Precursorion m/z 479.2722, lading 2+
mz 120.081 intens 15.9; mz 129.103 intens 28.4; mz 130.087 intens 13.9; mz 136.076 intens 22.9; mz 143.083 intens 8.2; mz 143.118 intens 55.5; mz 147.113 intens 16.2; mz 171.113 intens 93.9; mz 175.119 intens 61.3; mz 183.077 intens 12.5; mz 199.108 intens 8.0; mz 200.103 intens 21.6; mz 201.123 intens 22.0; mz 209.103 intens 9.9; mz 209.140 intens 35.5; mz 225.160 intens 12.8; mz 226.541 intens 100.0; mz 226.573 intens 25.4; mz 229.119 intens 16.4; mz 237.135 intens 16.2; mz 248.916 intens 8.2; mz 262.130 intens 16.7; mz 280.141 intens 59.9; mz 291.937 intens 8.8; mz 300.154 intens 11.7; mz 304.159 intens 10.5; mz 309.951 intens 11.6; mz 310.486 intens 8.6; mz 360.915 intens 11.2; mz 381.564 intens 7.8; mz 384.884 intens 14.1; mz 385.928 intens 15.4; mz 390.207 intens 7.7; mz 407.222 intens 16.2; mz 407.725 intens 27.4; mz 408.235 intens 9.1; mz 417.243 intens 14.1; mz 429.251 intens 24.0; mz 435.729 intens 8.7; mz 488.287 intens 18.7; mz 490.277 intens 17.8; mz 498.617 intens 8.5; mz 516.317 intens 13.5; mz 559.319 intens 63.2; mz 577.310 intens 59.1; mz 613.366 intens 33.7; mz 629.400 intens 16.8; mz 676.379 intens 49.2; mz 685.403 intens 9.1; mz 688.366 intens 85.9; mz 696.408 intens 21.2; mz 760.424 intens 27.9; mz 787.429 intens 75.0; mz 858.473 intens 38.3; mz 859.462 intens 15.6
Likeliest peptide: VAVEAAIER [high]
PTMs: none
Chemical formula: C41H72N12O14
Mass error: +0.8 ppm
Explained intensity: 37%
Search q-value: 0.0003
Marked peaks:
m/z 143.12: a2
m/z 171.11: b2
m/z 175.12: y1
m/z 300.15: internal AVE
m/z 304.16: y2
m/z 417.24: y3
m/z 488.29: y4
m/z 559.32: y5
m/z 688.37: y6
m/z 787.43: y7
m/z 858.47: y8

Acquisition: Taxon: Fomitopsis pinicola. Protein digestion was performed with trypsin. Run on Orbitrap Exploris 480.